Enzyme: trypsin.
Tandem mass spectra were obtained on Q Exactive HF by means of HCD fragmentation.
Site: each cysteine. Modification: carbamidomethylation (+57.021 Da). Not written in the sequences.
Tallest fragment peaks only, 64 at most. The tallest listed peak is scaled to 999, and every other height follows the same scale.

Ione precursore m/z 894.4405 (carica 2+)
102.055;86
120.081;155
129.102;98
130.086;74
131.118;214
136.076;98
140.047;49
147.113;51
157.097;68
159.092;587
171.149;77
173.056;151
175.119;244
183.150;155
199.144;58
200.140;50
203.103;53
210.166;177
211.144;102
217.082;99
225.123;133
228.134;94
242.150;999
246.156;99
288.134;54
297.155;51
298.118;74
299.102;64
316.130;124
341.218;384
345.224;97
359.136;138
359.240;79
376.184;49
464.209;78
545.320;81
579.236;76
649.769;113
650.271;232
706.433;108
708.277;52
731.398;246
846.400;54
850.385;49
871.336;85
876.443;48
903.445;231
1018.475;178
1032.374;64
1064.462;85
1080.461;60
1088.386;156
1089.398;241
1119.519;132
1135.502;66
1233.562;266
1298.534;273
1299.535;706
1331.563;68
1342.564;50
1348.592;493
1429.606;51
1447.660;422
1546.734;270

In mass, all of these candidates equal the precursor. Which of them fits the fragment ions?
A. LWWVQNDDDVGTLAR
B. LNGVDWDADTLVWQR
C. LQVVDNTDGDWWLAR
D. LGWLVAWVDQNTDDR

It's C: LQVVDNTDGDWWLAR.

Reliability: confident, 99%
Assigned peaks: 159.092 -> W immonium; 171.149 -> VV-CO internal; 173.056 -> DG internal; 175.119 -> y1; 199.144 -> VV internal; 200.140 -> QV-CO internal; 217.082 -> TD internal; 225.123 -> b2-NH3; 228.134 -> QV internal; 242.150 -> b2; 246.156 -> y2; 341.218 -> b3; 359.136 -> GDW internal; 359.240 -> y3; 545.320 -> y4; 731.398 -> y5; 903.445 -> y7; 1018.475 -> y8; 1119.519 -> y9; 1233.562 -> y10; 1331.563 -> y11-NH3; 1348.592 -> y11; 1447.660 -> y12; 1546.734 -> y13